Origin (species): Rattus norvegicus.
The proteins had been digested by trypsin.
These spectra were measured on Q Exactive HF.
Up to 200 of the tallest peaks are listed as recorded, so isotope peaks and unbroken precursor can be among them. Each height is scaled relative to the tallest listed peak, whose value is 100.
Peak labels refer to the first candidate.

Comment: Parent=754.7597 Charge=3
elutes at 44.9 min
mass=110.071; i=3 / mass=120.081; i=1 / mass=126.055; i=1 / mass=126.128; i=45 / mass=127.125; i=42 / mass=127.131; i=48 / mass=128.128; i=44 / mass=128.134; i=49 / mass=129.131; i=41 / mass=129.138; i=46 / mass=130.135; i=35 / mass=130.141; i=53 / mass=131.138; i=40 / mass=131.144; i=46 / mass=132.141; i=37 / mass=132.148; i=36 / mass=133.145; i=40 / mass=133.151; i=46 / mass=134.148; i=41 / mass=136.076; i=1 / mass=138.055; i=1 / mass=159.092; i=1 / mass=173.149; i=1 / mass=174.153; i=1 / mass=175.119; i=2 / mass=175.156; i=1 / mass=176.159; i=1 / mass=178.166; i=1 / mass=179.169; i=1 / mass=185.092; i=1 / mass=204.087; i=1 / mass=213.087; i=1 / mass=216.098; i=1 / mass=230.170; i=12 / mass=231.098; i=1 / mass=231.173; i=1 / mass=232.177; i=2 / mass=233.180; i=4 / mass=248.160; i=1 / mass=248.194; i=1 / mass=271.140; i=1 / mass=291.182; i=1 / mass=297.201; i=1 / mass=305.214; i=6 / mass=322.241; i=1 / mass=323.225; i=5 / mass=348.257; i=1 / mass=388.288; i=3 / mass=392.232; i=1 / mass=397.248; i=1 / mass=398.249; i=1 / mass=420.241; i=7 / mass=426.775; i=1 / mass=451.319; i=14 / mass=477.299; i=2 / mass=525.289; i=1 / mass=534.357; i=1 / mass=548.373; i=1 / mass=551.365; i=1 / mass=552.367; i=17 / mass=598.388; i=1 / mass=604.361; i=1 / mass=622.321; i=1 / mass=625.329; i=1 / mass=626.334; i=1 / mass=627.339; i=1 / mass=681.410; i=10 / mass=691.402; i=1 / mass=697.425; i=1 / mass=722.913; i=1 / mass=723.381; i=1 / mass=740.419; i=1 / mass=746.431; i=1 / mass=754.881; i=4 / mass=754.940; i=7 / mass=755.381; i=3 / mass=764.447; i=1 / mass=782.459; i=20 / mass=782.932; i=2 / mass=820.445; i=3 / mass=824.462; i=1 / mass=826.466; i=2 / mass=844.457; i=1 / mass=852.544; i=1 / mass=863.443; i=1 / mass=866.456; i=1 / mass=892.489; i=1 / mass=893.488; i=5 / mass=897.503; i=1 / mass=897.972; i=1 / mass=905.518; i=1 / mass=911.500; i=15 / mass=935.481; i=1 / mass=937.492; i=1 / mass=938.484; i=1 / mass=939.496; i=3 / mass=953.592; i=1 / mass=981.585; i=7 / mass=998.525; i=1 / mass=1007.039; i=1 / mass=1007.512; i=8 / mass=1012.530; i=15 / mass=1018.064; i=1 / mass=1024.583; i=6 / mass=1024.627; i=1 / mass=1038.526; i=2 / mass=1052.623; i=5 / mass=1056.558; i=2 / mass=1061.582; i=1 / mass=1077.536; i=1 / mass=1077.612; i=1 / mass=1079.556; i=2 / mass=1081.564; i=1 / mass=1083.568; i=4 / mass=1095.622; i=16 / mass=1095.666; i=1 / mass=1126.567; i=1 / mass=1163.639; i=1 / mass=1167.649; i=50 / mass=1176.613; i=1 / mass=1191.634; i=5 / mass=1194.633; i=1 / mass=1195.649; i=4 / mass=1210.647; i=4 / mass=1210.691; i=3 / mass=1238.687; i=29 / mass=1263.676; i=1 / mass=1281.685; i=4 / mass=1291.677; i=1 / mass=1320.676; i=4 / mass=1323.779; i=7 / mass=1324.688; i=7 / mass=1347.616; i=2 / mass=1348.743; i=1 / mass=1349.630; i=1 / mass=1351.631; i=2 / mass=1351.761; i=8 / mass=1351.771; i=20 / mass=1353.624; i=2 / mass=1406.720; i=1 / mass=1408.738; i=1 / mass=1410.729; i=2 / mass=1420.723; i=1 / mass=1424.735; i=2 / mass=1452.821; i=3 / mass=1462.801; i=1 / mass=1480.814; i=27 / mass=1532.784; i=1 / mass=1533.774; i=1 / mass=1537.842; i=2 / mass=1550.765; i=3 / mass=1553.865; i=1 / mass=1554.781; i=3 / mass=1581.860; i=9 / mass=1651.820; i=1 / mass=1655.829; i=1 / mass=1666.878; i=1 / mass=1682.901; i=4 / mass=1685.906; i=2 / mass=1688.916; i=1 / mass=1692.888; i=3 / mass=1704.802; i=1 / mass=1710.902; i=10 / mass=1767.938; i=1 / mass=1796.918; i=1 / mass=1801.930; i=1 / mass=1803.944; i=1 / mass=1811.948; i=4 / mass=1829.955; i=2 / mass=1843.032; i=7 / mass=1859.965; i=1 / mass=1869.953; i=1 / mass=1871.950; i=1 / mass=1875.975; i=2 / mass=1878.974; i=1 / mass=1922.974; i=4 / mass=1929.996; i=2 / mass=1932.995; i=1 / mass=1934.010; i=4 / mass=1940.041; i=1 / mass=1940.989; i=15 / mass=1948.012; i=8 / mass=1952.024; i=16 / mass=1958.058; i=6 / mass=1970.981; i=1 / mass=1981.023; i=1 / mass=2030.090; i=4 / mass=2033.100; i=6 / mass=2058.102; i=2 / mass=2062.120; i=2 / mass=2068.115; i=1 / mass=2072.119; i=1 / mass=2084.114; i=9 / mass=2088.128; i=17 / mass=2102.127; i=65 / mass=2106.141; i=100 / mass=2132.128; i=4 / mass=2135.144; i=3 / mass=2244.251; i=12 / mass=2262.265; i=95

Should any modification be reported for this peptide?
Yes, this peptide carries a TMTpro tag on the N-terminus, a TMTpro tag on K2 and a TMTpro tag on K12.

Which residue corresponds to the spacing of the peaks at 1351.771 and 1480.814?
The difference is 129.043, which corresponds to glutamate (E), residue mass 129.043.

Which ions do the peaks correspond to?
ion	m/z
y1	451.319
y2	552.367
y3	681.410
y4	782.459
y5	911.500
y6	1024.583
y7	1095.622
y8	1210.647
y9	1281.685
y10	1410.729
y11	1843.032
b1	420.241
b2	852.544
b2^2+	426.775
b3	981.585
b4	1052.623
b5	1167.649
b6	1238.687
b7	1351.771
b8	1480.814
b9	1581.860
b10	1710.902
b11	1811.948
y2-H2O	534.357
y4-H2O	764.447
y5-H2O	893.488
y7-H2O	1077.612
y9-H2O	1263.676
b8-H2O	1462.801
b10-H2O	1692.888
b11-NH3^2+	897.972
a3	953.592
a4	1024.627
a6	1210.691
a7	1323.779
a8	1452.821
a9	1553.865
a10	1682.901
prec	2262.265
whole tag	305.214
reporter	126.128
reporter	127.125
reporter	127.131
reporter	128.128
reporter	128.134
reporter	129.131
reporter	129.138
reporter	130.135
reporter	130.141
reporter	131.138
reporter	131.144
reporter	132.141
reporter	132.148
reporter	133.145
reporter	133.151
reporter	134.148

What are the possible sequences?
(tmtpro)-DK(tmtpro)EADALETETK(tmtpro), probability 99%

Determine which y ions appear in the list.
y1, y2, y3, y4, y5, y6, y7, y8, y9, y10 and y11.

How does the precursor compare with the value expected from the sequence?
From the calculated m/z, 754.7597, an error of 0.0 ppm follows.

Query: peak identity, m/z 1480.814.
Peak at m/z 1480.814, assigned b8: the first 8 residues (DKEADALE), charge 1+.